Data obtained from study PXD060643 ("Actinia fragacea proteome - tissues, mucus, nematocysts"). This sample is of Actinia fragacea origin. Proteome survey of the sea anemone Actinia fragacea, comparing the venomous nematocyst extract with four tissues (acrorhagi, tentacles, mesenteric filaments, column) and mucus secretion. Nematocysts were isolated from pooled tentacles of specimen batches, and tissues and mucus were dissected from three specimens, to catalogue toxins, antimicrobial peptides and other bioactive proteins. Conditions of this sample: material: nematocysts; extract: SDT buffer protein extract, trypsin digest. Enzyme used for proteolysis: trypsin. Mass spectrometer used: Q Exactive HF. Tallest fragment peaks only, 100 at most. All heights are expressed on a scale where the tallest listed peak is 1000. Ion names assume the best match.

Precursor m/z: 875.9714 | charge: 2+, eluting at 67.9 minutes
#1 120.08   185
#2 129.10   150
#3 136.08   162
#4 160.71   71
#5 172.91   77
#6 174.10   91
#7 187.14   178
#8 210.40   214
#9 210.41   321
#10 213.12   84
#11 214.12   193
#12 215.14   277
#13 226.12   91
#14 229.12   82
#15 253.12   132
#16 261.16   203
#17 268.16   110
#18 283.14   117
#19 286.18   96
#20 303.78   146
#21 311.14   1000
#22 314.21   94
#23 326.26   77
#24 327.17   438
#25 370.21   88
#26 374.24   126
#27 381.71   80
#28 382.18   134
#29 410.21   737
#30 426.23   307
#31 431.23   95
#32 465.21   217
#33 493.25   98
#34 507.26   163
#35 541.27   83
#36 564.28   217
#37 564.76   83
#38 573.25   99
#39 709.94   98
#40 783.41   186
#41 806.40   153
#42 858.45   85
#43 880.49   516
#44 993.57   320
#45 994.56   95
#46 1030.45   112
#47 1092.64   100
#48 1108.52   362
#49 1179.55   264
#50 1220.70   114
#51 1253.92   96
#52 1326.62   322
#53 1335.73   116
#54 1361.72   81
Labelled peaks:
- y(2), 261.16
- y(3), 374.24
- y(7), 880.49
- y(8), 993.57
- y(9), 1092.64
- y(10), 1220.70
- y(11), 1335.73
- b(2), 215.14
- y(1)-18, 129.10
- a(2), 187.14
- internal-YFV, 410.21
- internal-PYFV, 507.26
- immonium F, 120.08
- immonium Y, 136.08
Possible sequences:
1. ITSNDQVLPYFVINK: almost certain
Formula: C81H127N19O24 | Bonds covered: 8 of 14 | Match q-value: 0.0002 | Measured neutral mass: 1749.928 Da